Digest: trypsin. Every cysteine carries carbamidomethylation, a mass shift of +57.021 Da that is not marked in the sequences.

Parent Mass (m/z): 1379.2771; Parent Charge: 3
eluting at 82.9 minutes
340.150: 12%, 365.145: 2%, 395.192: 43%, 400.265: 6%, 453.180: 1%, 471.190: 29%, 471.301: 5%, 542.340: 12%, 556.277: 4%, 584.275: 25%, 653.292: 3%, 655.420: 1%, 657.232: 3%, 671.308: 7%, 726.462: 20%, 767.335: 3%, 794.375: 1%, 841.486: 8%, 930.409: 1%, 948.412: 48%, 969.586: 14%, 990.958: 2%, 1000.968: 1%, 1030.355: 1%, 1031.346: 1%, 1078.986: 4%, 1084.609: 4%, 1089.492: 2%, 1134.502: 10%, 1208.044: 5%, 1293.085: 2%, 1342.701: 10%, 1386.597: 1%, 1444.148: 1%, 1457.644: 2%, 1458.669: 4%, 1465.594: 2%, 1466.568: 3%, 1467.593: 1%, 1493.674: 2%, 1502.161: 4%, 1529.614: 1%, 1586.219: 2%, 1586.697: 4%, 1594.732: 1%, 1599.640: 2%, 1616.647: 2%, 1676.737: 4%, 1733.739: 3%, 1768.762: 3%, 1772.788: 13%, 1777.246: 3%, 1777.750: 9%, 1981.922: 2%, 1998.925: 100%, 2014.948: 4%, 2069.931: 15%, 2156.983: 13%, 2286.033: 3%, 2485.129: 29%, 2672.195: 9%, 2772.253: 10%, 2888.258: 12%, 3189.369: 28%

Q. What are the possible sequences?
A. [Gln->pyro-Glu]-QLDMLSNYWDDTSVAEQSAPEGEEDEEDKDALAAKPR
Confidence in the match: 0.99

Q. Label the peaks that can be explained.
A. 400.27 [y3] | 471.30 [y4] | 542.34 [y5] | 655.42 [y6] | 726.46 [y7] | 841.49 [y8] | 969.59 [y9] | 1084.61 [y10] | 1342.70 [y12] | 1998.93 [y18] | 2069.93 [y19] | 2156.98 [y20] | 1078.99 [y20(2+)] | 2485.13 [y23] | 2772.25 [y26] | 1444.15 [y27(2+)] | 1594.73 [y29(2+)] | 340.15 [b3] | 471.19 [b4] | 584.28 [b5] | 671.31 [b6] | 948.41 [b8] | 1134.50 [b9] | 1465.59 [b12] | 1981.92 [y18-NH3] | 990.96 [y18-H2O(2+)] | 453.18 [b4-H2O] | 653.29 [b6-H2O] | 767.34 [b7-H2O] | 930.41 [b8-H2O] | 556.28 [a5] | 365.15 [internal-SNY] | 657.23 [internal-PEGEED]

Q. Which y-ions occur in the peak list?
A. y3, y4, y5, y6, y7, y8, y9, y10, y12, y18, y19, y20, y23, y26, y27 and y29.

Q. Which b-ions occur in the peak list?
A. b3, b4, b5, b6, b8, b9 and b12.

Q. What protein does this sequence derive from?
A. Uncharacterized protein (SMACR_08289, A0A8S8ZPF2), residues 174 to 210.